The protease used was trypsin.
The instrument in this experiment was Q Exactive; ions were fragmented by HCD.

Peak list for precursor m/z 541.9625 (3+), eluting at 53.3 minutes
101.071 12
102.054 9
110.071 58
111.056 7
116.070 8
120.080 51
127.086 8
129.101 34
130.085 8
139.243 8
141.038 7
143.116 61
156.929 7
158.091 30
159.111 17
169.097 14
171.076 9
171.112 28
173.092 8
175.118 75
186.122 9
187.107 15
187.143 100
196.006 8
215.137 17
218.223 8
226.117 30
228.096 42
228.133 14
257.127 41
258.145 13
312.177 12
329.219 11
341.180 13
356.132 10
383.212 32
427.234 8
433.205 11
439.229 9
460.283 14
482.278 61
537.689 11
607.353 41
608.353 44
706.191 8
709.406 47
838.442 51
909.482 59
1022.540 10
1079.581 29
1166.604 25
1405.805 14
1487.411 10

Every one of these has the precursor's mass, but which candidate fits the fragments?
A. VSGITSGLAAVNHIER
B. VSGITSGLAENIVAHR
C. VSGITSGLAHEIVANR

The answer is VSGITSGLAENIVAHR, option B. For the b and y ions, the match counts are 5 for A, 9 for B and 5 for C.

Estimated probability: 99%
Annotated peaks: 175.118 y1, 312.177 y2, 383.212 y3, 482.278 y4, 709.406 y6, 838.442 y7, 909.482 y8, 1079.581 y10, 1166.604 y11, 187.107 b2, 158.091 y1-NH3, 169.097 b2-H2O, 226.117 b3-H2O, 159.111 a2, 143.116 int(GI-CO), 171.112 int(GI), 187.143 int(IT-CO), 215.137 int(IT), 228.133 int(NI), 258.145 int(SGI), 102.054 imm. E, 110.071 imm. H